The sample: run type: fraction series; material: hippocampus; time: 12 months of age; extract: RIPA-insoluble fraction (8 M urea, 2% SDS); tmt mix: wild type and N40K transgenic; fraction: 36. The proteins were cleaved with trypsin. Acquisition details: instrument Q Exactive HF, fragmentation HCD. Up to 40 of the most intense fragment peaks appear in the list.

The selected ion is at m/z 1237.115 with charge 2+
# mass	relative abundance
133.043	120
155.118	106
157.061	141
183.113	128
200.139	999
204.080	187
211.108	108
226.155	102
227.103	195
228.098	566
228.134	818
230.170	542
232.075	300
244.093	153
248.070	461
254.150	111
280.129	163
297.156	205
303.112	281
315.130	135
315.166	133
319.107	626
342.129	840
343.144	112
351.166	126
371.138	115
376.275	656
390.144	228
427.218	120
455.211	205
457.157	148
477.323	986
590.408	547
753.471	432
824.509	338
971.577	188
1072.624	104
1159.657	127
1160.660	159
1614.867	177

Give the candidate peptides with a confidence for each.
NISC(+57.02)AAQDPEDLSTFAYITK(+229.16) - 99%

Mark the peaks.
m/z 133.043: Imm-C(cam)
m/z 200.139: a2
m/z 204.080: internal C(+57.02)A-CO
m/z 211.108: b2-NH3
m/z 227.103: internal PE
m/z 228.134: b2
m/z 230.170: whole tag
m/z 232.075: internal C(+57.02)A
m/z 244.093: internal QD
m/z 248.070: internal SC(+57.02)
m/z 297.156: b3-H2O
m/z 303.112: internal C(+57.02)AA
m/z 315.130: internal AQD
m/z 315.166: b3
m/z 319.107: internal SC(+57.02)A
m/z 342.129: internal DPE
m/z 376.275: y1
m/z 390.144: internal SC(+57.02)AA
m/z 455.211: internal PEDL
m/z 457.157: internal DPED
m/z 477.323: y2
m/z 590.408: y3
m/z 753.471: y4
m/z 824.509: y5
m/z 971.577: y6
m/z 1072.624: y7
m/z 1159.657: y8
m/z 1160.660: y8 13C

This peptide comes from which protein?
Ankyrin repeat and sterile alpha motif domain-containing protein 1B (Anks1b, Q8BIZ1), residues 1131 to 1150.

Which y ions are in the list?
y1, y2, y3, y4, y5, y6, y7 and y8.

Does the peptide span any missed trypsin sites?
No site was missed.

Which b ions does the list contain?
b2 and b3.